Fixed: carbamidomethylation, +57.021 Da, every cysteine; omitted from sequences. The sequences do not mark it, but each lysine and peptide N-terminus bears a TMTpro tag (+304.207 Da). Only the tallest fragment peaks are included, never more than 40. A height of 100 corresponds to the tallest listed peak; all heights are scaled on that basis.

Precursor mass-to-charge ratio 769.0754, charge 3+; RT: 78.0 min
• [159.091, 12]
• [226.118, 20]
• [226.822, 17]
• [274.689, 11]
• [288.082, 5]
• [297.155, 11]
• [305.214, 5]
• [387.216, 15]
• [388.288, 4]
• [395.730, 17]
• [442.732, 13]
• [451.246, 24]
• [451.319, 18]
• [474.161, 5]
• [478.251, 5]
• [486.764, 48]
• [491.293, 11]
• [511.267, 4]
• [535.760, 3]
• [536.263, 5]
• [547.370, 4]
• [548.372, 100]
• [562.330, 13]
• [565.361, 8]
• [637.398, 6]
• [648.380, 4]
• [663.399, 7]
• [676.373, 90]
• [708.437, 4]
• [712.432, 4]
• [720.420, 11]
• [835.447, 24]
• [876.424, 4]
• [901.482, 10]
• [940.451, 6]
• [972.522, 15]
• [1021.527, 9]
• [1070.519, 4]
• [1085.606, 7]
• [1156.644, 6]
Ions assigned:
m/z 451.32: y1 +K
m/z 548.37: y2 +P
m/z 274.69: y2^2
m/z 663.40: y3 +D
m/z 720.42: y4 +G
m/z 835.45: y5 +N(+0.98)
m/z 1021.53: y6 +W
m/z 511.27: y6^2
m/z 491.29: b1 +W
m/z 562.33: b2 +A
m/z 676.37: b3 +N
m/z 901.48: b5 +PQ
m/z 972.52: b6 +A
m/z 1085.61: b7 +L
m/z 1156.64: b8 +A
m/z 648.38: a3
m/z 226.12: internal PQ
m/z 288.08: internal N(+0.98)GD
m/z 297.16: internal PQA
m/z 474.16: internal WN(+0.98)GD
m/z 159.09: immonium W
m/z 305.21: tag ion
ID: WANPQALAQWN(+0.98)GDPK [firm]
Mods: deamidation on N11; Formula: C93[13C]14H159N23[15N]4O29; Precursor mass error: -4.5 ppm; Matched intensity: 68%; Bond coverage: 13 of 14; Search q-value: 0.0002; Protein match: AMP-ligase (Bd3151, Q6MIK4); Protein positions: 270-284; Taxon: Bdellovibrio bacteriovorus

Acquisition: The protease here was trypsin. Run on Orbitrap Fusion Lumos.